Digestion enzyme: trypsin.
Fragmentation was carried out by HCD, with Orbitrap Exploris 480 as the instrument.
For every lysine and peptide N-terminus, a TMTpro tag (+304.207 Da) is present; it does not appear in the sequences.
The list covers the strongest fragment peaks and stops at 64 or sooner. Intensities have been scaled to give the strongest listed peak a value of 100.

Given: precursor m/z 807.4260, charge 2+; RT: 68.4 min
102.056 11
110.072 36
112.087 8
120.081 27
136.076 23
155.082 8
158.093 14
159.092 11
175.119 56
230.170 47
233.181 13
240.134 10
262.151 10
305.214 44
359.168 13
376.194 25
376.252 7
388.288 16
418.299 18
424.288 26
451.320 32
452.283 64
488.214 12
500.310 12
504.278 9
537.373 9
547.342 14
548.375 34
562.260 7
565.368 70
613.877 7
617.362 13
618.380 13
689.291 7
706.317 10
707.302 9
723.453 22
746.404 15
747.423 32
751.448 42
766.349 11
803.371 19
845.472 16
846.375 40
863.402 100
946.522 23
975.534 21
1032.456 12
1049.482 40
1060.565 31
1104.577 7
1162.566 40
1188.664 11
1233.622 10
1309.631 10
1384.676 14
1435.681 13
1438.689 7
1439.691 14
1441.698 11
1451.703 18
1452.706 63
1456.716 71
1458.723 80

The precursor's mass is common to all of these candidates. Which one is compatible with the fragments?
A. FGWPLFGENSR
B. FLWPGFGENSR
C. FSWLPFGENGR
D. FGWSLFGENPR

B, namely FLWPGFGENSR.

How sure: near certain, 99%
Labelled peaks: 863.402: y8 | 565.368: b2 | 452.283: b1 | 175.119: y1 | 305.214: intact tag | 751.448: b3 | 846.375: y8-NH3 | 1049.482: y9 | 1162.566: y10 | 120.081: F immonium | 424.288: a1 | 376.194: y3 | 723.453: a3 | 158.093: y1-NH3 | 359.168: y3-NH3 | 488.214: y4-NH3 | 1032.456: y9-NH3 | 102.056: E immonium | 766.349: y7 | 159.092: W immonium | 262.151: y2 | 537.373: a2 | 112.087: R-NH3 immonium | 155.082: PG internal | 562.260: y5